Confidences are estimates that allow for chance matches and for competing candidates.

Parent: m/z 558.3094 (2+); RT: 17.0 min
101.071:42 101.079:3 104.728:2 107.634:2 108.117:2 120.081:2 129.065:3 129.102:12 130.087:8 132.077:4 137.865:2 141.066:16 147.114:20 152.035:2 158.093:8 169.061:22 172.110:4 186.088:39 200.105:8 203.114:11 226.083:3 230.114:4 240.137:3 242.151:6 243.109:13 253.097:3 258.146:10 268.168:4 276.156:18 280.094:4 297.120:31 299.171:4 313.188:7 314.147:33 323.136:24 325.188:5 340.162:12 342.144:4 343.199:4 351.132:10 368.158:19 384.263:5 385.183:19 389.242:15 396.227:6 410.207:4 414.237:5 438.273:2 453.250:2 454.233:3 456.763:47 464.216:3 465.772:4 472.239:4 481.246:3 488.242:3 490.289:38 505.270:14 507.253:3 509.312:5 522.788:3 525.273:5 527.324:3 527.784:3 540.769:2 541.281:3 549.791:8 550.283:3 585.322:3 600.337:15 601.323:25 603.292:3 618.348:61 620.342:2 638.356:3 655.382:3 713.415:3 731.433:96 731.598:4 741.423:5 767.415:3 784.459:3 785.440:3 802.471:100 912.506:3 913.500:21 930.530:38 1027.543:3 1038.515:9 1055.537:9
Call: ANQAIQTLEK 0.90; ANQALQTLEK 0.10
The I/L forms fit the peaks equally well.
Modifications: none | Molecular formula: C47H82N14O17 | Error: +5.4 ppm | Share of listed intensity explained: 78% | Measured neutral mass: 1114.604 Da
Ion assignments (best match):
  101.071 Q immonium
  129.102 y1-H2O
  130.087 y1-NH3
  147.114 y1
  158.093 a2
  169.061 b2-NH3
  172.110 QA-CO internal
  186.088 b2
  200.105 QA internal
  230.114 QT internal
  242.151 IQ internal
  243.109 NQ internal
  258.146 y2-H2O
  276.156 y2
  297.120 b3-NH3
  313.188 QAI internal
  314.147 b3
  325.188 IQT-H2O internal
  343.199 IQT internal
  368.158 b4-NH3
  385.183 b4
  389.242 y3
  414.237 AIQT internal
  456.763 y8-H2O++
  465.772 y8++
  472.239 QTLE internal
  481.246 b5-NH3
  490.289 y4
  522.788 y9++
  549.791 parent-NH3++
  600.337 y5-H2O
  601.323 y5-NH3
  618.348 y5
  713.415 y6-H2O
  731.433 y6
  784.459 y7-H2O
  785.440 y7-NH3
  802.471 y7
  913.500 y8-NH3
  930.530 y8
  1027.543 y9-NH3

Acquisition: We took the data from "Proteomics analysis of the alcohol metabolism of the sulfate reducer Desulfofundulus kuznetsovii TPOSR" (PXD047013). The analysed material came from Desulfofundulus sp. TPOSR. Sample details: strain: TPOSR (DSM 110707); genome: GCF_011393055.1; material: cells; treatment: lactate (20 mM) as electron donor; time: mid-exponential phase. Protein cleavage by trypsin. Instrument used: Orbitrap Exploris 480. Fragmentation used: HCD.